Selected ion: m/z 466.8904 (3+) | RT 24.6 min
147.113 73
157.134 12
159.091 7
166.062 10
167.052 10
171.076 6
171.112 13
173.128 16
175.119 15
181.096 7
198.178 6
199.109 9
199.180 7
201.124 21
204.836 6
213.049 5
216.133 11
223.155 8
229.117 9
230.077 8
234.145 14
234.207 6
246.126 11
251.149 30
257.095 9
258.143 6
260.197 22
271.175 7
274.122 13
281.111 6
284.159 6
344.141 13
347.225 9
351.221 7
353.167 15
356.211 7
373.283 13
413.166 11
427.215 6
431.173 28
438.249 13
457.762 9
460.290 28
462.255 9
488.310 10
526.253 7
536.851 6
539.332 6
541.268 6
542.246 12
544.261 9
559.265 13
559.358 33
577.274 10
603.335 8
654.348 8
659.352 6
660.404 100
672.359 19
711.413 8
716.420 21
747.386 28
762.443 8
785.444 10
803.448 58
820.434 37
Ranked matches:
1. YNDMKGLDDLSK (confident)
Modifications: none; Molecular formula: C59H95N15O22S; Matched intensity: 23%; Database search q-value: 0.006; Order not shown by the fragments: Y1-M4, G6-L7
Peak identities:
147.113,y1
216.133,y2-H2O
234.145,y2
347.225,y3
431.173,internal DDLS
438.249,y8++
462.255,y4
559.265,y5-H2O
577.274,y5
672.359,y6-H2O
747.386,y7

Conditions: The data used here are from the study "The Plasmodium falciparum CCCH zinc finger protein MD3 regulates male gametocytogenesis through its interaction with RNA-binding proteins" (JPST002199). Conditions of this sample: organism: Plasmodium falciparum. Proteins were digested with trypsin. These are HCD spectra.